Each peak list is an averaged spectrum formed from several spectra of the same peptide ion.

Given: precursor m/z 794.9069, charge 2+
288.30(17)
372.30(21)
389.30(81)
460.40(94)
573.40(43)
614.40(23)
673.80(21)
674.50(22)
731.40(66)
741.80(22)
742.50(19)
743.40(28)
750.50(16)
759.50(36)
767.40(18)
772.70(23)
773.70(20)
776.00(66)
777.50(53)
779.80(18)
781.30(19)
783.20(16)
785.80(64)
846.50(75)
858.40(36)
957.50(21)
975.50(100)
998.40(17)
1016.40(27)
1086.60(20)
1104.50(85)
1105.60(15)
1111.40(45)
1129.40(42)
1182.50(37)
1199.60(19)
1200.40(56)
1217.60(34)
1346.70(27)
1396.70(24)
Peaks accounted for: 288.30 is y2 +LR; 389.30 is y3 +T; 460.40 is y4 +A; 573.40 is y5 +L; 674.50 is y6 +T; 731.40 is y7 +G; 846.50 is y8 +D; 975.50 is y9 +E; 1104.50 is y10 +E; 1217.60 is y11 +L; 1346.70 is y12 +E; 673.80 is y12^2; 614.40 is b5; 743.40 is b6 +E; 858.40 is b7 +D; 1016.40 is b9 +GT; 1129.40 is b10 +L; 1200.40 is b11 +A; 957.50 is y9-H2O; 1086.60 is y10-H2O; 1199.60 is y11-H2O; 998.40 is b9-H2O; 1182.50 is b11-H2O; 1396.70 is b13-H2O; 372.30 is b3 or y3-NH3; 785.80 is precursor-H2O^2; 1105.60 is y10 iso1
Proposed peptide: IEELEEDGTLATLR (99%)
Modifications: none | Formula: C67H113N17O27 | Calculated monoisotopic mass: 1587.7992 Da | Bond coverage: 11 of 13 | Species: Schizosaccharomyces pombe

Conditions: Sample species: Schizosaccharomyces pombe. Fragmented by CID. The fragment scans are low resolution (about ±0.5 m/z).